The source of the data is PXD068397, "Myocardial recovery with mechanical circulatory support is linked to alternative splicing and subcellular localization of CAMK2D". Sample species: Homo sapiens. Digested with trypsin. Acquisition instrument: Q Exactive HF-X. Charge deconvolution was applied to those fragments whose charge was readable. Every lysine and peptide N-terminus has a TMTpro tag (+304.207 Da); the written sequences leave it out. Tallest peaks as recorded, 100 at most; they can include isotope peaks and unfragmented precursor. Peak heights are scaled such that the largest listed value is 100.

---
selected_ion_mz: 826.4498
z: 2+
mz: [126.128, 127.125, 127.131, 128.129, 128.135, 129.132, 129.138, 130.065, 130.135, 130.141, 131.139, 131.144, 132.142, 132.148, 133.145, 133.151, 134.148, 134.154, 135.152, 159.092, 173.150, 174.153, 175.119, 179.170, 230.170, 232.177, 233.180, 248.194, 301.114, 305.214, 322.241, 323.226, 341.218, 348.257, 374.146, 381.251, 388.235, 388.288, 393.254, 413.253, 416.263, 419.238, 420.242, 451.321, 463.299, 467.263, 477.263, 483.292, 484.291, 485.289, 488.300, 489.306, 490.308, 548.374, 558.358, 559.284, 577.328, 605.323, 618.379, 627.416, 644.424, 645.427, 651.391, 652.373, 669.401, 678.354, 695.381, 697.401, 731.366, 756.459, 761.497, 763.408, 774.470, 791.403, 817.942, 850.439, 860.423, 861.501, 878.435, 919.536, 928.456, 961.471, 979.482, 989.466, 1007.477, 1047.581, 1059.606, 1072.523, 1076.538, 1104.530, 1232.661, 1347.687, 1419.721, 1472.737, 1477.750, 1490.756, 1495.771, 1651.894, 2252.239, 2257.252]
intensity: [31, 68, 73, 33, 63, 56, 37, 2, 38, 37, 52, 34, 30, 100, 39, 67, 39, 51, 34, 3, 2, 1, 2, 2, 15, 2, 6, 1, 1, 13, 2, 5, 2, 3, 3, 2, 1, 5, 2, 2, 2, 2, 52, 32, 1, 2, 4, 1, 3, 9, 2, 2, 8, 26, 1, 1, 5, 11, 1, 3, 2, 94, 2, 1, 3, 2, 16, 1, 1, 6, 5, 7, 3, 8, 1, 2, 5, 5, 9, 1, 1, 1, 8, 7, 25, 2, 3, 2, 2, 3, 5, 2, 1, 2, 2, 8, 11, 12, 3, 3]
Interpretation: N[+0.9840]GQWSEPPK (99%)
Modified residues: deamidation on N1 | Error: -0.7 ppm | Share of listed intensity explained: 88% | Bond coverage: 8 of 8 | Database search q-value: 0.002 | Precursor neutral mass: 1650.885 Da
Fragment matches:
132.148: tag reporter
645.427: y3
127.131: tag reporter
127.125: tag reporter
133.151: tag reporter
128.135: tag reporter
129.132: tag reporter
131.139: tag reporter
420.242: b1
134.154: tag reporter
133.145: tag reporter
134.148: tag reporter
130.135: tag reporter
130.141: tag reporter
129.138: tag reporter
135.152: tag reporter
131.144: tag reporter
128.129: tag reporter
451.321: y1
126.128: tag reporter
132.142: tag reporter
548.374: y2
1007.477: b6
305.214: tag ion
1651.894: precursor
605.323: b3
878.435: b5
791.403: b4
979.482: a6
989.466: b6-H2O
763.408: a4
756.459: y4-H2O
1232.661: y8
577.328: a3
861.501: y5
860.423: b5-H2O
477.263: b2
627.416: y3-H2O
159.092: imm. W
774.470: y4
1104.530: b7
1047.581: y6
850.439: a5
1076.538: a7